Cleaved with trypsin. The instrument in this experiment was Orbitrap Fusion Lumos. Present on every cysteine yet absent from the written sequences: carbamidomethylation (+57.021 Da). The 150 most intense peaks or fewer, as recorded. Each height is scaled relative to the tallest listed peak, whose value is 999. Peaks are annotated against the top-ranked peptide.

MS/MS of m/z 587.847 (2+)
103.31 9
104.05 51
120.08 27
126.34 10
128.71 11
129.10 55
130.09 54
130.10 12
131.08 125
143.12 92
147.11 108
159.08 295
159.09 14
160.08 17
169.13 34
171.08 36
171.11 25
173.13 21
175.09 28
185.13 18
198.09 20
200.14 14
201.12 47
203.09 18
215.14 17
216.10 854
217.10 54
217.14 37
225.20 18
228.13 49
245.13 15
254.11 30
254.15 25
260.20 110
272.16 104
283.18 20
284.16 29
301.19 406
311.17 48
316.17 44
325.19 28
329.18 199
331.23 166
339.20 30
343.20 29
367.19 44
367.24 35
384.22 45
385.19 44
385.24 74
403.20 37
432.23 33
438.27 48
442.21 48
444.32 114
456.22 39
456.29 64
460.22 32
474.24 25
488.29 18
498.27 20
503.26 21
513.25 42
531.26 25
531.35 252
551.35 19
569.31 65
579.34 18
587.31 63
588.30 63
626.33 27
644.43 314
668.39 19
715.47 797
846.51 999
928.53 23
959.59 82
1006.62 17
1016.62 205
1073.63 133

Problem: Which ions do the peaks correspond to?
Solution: {"147.11": "y1 +K", "260.20": "y2 +L", "331.23": "y3 +A", "444.32": "y4 +L", "531.35": "y5 +S", "644.43": "y6 +L", "715.47": "y7 +A", "846.51": "y8 +M", "959.59": "y9 +L", "1016.62": "y10 +G", "1073.63": "y11 +G", "159.08": "b2 +TG", "216.10": "b3 +G", "329.18": "b4 +L", "460.22": "b5 +M", "531.26": "b6 +A", "129.10": "y1-H2O", "130.09": "y1-NH3", "198.09": "b3-H2O", "311.17": "b4-H2O", "442.21": "b5-H2O", "513.25": "b6-H2O", "626.33": "b7-H2O", "131.08": "a2", "301.19": "a4", "432.23": "a5", "503.26": "a6", "143.12": "int(GL-CO)", "171.11": "int(GL)", "173.13": "int(LS-CO)", "175.09": "int(MA-CO)", "185.13": "int(AL)", "201.12": "int(LS)", "203.09": "int(MA)", "217.14": "int(LM-CO)", "228.13": "int(GGL)", "245.13": "int(LM)", "254.15": "int(ALS-H2O)", "272.16": "int(ALS)", "316.17": "int(LMA)", "385.24": "int(ALSL)", "403.20": "int(MALS)", "104.05": "Imm-M", "160.08": "b2 M+1", "217.10": "b3 M+1"}

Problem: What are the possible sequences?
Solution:
1. TGGLMALSLALK (prob. 0.99)